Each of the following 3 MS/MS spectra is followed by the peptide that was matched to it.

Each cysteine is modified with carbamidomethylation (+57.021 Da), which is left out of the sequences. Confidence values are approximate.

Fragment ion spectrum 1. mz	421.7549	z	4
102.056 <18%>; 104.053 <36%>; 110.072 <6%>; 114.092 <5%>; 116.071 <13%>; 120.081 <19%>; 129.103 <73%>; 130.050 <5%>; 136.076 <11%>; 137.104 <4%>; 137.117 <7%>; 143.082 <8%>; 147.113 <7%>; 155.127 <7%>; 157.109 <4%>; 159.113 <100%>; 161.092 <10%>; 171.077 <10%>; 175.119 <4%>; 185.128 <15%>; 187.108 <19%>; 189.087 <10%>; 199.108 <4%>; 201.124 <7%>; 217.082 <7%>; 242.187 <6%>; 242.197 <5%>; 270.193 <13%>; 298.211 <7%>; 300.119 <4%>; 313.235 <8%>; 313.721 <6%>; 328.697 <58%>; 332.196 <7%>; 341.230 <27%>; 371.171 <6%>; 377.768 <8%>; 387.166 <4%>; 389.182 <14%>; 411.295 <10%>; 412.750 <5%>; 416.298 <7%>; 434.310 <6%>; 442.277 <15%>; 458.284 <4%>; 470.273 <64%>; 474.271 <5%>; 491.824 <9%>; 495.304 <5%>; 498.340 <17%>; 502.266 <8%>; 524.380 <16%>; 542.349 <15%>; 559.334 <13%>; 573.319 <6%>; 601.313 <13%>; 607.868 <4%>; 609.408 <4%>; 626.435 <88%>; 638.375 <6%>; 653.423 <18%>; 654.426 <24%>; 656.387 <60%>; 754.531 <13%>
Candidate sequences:
#1 RIAEMTDIKPILRK (99%)
Precursor error: +2.3 ppm
Peaks accounted for: y1 at 147.113 | y3 at 416.298 | y5 at 626.435 | y5^2 at 313.721 | y6 at 754.531 | y6^2 at 377.768 | y7^2 at 434.310 | y8^2 at 491.824 | y9^2 at 542.349 | y10^2 at 607.868 | b2 at 270.193 | b3 at 341.230 | b4 at 470.273 | b5 at 601.313 | y1-H2O at 129.103 | y5-NH3 at 609.408 | a2 at 242.197 | a3 at 313.235 | a4 at 442.277 | a5 at 573.319 | E immonium at 102.056 | M immonium at 104.053

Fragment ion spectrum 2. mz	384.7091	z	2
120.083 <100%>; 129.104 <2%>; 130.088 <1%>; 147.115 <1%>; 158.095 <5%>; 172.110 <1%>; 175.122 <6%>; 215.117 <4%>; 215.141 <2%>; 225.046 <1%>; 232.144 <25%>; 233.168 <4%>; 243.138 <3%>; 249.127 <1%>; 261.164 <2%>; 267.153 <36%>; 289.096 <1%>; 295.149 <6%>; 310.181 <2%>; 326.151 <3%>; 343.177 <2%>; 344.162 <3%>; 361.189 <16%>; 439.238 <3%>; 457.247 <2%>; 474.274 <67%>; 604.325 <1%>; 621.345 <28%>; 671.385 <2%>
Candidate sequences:
#1 FFLEGR (99%)
Precursor error: +9.1 ppm
Peaks accounted for: y1 at 175.122 | y2 at 232.144 | y3 at 361.189 | y4 at 474.274 | y5 at 621.345 | b2 at 295.149 | y1-NH3 at 158.095 | y2-NH3 at 215.117 | y3-H2O at 343.177 | y3-NH3 at 344.162 | y4-NH3 at 457.247 | a2 at 267.153 | int LE-CO at 215.141 | int FL-CO at 233.168 | int LE at 243.138 | int FL at 261.164 | F immonium at 120.083

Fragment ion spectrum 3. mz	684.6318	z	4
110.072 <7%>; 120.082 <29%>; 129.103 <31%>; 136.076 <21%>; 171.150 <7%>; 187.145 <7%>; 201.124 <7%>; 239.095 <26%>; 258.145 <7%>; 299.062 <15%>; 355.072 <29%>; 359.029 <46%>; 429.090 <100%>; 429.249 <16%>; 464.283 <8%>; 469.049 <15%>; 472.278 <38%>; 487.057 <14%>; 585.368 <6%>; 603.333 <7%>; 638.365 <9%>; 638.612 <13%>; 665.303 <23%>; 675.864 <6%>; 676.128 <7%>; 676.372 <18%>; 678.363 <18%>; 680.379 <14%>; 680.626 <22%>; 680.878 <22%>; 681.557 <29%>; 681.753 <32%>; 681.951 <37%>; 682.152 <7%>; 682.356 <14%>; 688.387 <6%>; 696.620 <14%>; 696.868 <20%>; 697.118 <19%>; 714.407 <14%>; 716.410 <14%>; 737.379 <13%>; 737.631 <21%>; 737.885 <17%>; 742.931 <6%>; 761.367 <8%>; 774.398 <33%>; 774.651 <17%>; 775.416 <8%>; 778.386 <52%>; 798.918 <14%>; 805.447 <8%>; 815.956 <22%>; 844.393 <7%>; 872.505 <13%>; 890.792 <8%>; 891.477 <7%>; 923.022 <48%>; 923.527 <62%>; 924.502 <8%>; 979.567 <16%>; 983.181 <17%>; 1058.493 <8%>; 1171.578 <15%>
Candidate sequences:
#1 ANHLDNIITIFKGKVEEVELPVEK (90%)
Precursor error: +2.8 ppm
Peaks accounted for: y4 at 472.278 | y5 at 585.368 | y6 at 714.407 | y12^2 at 678.363 | y14^2 at 815.956 | y15^2 at 872.505 | y16^2 at 923.022 | y17^2 at 979.567 | y22^4 at 638.365 | b6 at 665.303 | b7 at 778.386 | b8 at 891.477 | y1-H2O at 129.103 | y2-H2O at 258.145 | y8-H2O at 924.502 | b7-NH3 at 761.367 | parent-NH3^4 at 680.379 | H immonium at 110.072 | F immonium at 120.082 | y22^4+i at 638.612 | parent-NH3^4+i at 680.626 | parent-NH3^4+2i at 680.878 | y16^2+i at 923.527

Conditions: Sample species: Homo sapiens. Proteins were proteolysed with trypsin. How were the ions fragmented? By HCD.